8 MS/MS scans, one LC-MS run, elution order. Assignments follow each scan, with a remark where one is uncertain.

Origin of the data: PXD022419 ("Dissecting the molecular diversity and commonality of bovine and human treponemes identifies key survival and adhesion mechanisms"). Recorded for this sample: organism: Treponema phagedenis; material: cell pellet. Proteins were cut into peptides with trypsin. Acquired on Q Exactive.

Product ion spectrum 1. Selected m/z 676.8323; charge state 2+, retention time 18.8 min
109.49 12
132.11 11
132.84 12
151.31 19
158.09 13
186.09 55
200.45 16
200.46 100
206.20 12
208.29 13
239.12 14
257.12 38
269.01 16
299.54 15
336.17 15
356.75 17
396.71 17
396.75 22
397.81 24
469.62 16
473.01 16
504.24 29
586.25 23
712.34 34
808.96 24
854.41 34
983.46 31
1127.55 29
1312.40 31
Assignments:
504.24  y5+
712.34  y7+
854.41  y9+
983.46  y10+
186.09  b2+
257.12  b3+
239.12  b3-H2O+
158.09  a2+
Proposed peptide: NAAIEAAHAGNEGK 90%
Modified residues: none
Share of listed intensity explained: 35%
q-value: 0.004
From protein: HAMP domain protein (FUT82_10815, A0A0B7GWJ1)
Location: 525-538
Neutral mass: 1351.650 Da
Order not fixed by the main ion series: N1-A2, H8-A9, G10-K14

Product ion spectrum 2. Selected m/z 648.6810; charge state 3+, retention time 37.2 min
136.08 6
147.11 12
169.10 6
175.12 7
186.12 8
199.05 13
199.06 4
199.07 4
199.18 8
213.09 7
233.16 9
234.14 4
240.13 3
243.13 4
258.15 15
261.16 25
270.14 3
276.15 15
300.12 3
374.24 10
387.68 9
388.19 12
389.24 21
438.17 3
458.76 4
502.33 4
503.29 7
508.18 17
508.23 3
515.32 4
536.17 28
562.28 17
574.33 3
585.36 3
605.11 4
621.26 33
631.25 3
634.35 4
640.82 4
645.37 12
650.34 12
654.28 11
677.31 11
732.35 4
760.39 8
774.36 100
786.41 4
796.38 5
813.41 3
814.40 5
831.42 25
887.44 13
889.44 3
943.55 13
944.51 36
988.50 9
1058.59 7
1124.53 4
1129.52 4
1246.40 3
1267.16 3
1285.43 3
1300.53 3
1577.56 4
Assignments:
147.11  y1+
276.15  y2+
562.28  y5+
677.31  y6+
774.36  y7+
387.68  y7++
887.44  y8+
258.15  b4++
831.42  b8+
944.51  b9+
813.41  b8-H2O+
213.09  internal PD
300.12  internal PDS
Proposed peptide: [Carbamidomethyl]-VETKTASGIIIPDSAQEK 65%; alternatively another sequence or form 35%
Neutral mass: 1943.021 Da

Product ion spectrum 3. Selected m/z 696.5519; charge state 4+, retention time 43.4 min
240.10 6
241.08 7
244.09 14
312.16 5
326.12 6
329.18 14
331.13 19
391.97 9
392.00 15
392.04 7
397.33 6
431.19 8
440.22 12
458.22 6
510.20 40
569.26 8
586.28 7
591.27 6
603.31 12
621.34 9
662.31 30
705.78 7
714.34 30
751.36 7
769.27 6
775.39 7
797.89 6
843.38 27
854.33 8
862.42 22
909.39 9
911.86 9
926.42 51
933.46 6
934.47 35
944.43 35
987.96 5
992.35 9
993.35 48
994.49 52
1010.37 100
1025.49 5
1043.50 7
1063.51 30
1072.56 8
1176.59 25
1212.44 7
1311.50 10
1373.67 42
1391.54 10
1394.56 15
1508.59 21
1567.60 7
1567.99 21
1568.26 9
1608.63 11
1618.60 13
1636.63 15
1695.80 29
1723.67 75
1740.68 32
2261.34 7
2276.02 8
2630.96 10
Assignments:
1010.37  y9+
1212.44  y11+
1311.50  y12+
1740.68  y16+
329.18  b3+
458.22  b4+
586.28  b5+
714.34  b6+
843.38  b7+
944.43  b8+
1043.50  b9+
244.09  y2-H2O+
993.35  y9-NH3+
1636.63  y15-NH3+
1723.67  y16-NH3+
312.16  b3-NH3+
440.22  b4-H2O+
569.26  b5-NH3+
926.42  b8-H2O+
1025.49  b9-H2O+
331.13  internal SQD
Proposed peptide: KAEEQQETVSQDVVSDPVAEENAEN with a calcium ion in place of two protons (+37.947 Da); the site is not settled 40%; alternatively another sequence or form 60%
Neutral mass: 2782.178 Da

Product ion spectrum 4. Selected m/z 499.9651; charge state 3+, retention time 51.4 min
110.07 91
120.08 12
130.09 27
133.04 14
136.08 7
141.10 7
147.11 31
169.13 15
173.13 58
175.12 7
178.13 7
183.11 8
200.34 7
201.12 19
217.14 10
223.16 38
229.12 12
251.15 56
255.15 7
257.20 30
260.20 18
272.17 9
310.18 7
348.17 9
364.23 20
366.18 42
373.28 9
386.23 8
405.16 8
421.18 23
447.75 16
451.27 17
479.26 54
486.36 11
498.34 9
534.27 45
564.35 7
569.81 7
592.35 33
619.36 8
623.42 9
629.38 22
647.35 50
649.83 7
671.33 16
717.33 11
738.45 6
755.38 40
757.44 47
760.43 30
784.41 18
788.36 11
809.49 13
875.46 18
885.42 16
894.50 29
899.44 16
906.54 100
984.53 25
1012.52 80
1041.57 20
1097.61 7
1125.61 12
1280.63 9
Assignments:
147.11  y1+
260.20  y2+
373.28  y3+
486.36  y4+
623.42  y5+
738.45  y6+
809.49  y7+
906.54  y8+
386.23  y10+++
229.12  b2+
479.26  b4+
592.35  b5+
760.43  b7+
875.46  b8+
1012.52  b9+
1125.61  b10+
130.09  y1-NH3+
201.12  a2+
451.27  a4+
564.35  a5+
984.53  a9+
1097.61  a10+
364.23  internal LHI
366.18  internal DLH
421.18  internal PADH
534.27  internal PADHI
647.35  internal PADHII
110.07  imm H
Proposed peptide: LDLHIPADHIIIK 90%; alternatively LDHLIPADHIIIK 10%
Modified residues: none
Share of listed intensity explained: 57%
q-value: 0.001
From protein: Uncharacterized protein (FUT82_05430, A0A0B7GX56)
Location: 20-32
Neutral mass: 1496.873 Da
Order not fixed by the main ion series: L1-D2

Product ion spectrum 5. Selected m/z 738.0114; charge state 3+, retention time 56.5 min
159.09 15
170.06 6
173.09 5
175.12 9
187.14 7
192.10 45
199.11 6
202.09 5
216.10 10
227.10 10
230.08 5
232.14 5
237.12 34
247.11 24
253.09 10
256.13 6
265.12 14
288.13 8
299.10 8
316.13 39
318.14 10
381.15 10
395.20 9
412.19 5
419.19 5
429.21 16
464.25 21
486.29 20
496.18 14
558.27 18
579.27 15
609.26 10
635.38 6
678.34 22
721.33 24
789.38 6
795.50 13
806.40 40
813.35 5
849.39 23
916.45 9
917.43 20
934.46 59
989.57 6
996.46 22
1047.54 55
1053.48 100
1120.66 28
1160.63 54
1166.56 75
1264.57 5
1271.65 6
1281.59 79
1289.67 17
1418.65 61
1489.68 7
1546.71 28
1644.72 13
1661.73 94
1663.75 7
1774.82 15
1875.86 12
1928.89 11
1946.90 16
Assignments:
175.12  y1+
232.14  y2+
395.20  y3+
558.27  y4+
721.33  y5+
849.39  y6+
996.46  y7+
1053.48  y8+
1166.56  y9+
1281.59  y10+
1418.65  y11+
1489.68  y12+
1546.71  y13+
1661.73  y14+
1774.82  y15+
1875.86  y16+
1946.90  y17+
265.12  b2+
1264.57  y10-NH3+
1644.72  y14-NH3+
1928.89  y17-H2O+
247.11  b2-H2O+
318.14  b3-H2O+
419.19  b4-H2O+
237.12  a2+
173.09  internal TA
253.09  internal HD
381.15  internal N[Deamidated]GAH
Proposed peptide: YTATIN[Deamidated]GAHDLGFQYYYGR via the M+1 peak 90%
Modified residues: deamidation on N6
Share of listed intensity explained: 54%
Neutral mass: 2211.012 Da (M+1 peak)
Order not fixed by the main ion series: Y1-T2

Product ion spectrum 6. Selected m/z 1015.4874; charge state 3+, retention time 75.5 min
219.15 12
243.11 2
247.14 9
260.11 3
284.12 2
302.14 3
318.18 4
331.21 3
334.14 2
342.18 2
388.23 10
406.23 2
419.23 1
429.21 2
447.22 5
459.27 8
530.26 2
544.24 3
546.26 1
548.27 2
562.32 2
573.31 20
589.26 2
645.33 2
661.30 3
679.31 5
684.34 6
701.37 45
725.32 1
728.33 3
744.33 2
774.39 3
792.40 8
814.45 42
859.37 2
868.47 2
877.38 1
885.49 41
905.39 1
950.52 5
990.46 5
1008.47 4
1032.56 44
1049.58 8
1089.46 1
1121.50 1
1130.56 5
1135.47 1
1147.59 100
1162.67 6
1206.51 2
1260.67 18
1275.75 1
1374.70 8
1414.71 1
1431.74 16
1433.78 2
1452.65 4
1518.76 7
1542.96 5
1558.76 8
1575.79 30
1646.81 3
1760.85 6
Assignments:
331.21  y3+
388.23  y4+
459.27  y5+
573.31  y6+
701.37  y7+
814.45  y8+
885.49  y9+
1032.56  y10+
1147.59  y11+
1260.67  y12+
1374.70  y13+
1431.74  y14+
1518.76  y15+
1575.79  y16+
247.14  b2+
318.18  b3+
447.22  b4+
548.27  b5+
679.31  b6+
792.40  b7+
1008.47  b9+
684.34  y7-NH3+
868.47  y9-NH3+
1130.56  y11-NH3+
1414.71  y14-NH3+
1558.76  y16-NH3+
429.21  b4-H2O+
530.26  b5-H2O+
661.30  b6-H2O+
774.39  b7-H2O+
990.46  b9-H2O+
219.15  a2+
419.23  a4+
243.11  internal QN
284.12  internal AET-H2O
302.14  internal AET
334.14  internal DFA
Proposed peptide: FVAETMLSEM[Oxidation]QNAGSGNIDFAIQNAGGVR via the M+1 peak 98%
Modified residues: oxidation on M10
Share of listed intensity explained: 87%
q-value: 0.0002
Neutral mass: 3043.440 Da (M+1 peak)
Order not fixed by the main ion series: F1-V2, S8-E9, M10-A13, G27-R29

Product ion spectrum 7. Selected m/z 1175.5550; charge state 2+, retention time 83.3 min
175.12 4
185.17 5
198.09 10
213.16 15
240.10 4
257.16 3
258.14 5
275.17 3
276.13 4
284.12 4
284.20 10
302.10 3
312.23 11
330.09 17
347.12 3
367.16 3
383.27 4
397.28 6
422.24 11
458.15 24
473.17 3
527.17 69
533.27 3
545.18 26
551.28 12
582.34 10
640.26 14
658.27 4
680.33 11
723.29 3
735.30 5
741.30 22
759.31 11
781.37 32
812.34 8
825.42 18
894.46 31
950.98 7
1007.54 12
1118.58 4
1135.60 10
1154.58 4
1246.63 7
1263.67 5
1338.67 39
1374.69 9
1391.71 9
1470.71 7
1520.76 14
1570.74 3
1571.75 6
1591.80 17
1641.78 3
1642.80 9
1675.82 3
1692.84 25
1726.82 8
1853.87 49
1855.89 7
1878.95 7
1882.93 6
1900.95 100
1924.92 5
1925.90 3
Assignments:
275.17  y2+
422.24  y3+
551.28  y4+
680.33  y5+
781.37  y6+
894.46  y7+
1007.54  y8+
1135.60  y9+
1263.67  y10+
1391.71  y11+
1520.76  y12+
1591.80  y13+
1692.84  y14+
330.09  b2+
458.15  b3+
545.18  b4+
658.27  b5+
759.31  b6+
257.16  y2-H2O+
258.14  y2-NH3+
533.27  y4-H2O+
1118.58  y9-NH3+
1246.63  y10-NH3+
1374.69  y11-NH3+
1675.82  y14-NH3+
527.17  b4-H2O+
640.26  b5-H2O+
741.30  b6-H2O+
812.34  b7-H2O+
302.10  a2+
276.13  internal FQ
Proposed peptide: C[Pyro-carbamidomethyl]WQSLTAEQQQILTEEFQK 75%; alternatively another sequence or form 25%
Neutral mass: 2349.095 Da

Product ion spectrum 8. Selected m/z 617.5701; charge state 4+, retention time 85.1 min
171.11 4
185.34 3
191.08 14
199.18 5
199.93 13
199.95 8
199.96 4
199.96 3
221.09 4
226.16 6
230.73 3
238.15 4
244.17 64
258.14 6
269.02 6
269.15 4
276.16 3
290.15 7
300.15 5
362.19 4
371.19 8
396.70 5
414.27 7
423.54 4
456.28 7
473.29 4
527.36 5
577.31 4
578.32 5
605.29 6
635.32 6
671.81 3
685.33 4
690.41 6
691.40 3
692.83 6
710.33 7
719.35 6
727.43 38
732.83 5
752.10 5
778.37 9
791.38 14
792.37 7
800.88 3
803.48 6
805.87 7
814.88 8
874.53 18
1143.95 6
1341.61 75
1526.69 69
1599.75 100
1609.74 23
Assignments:
244.17  y2+
414.27  y4+
527.36  y5+
727.43  y7+
719.35  y14++
221.09  b2+
1341.61  b12+
1526.69  b14+
226.16  y2-H2O+
1609.74  b15-H2O+
171.11  internal LG
300.15  internal ELG
371.19  internal AELG
Proposed peptide: YGWLGVQLIGTDANTIAELGIPK plus a calcium ion in place of two protons (+37.947 Da), site not determined 40%; alternatively another sequence or form 60%
Neutral mass: 2466.251 Da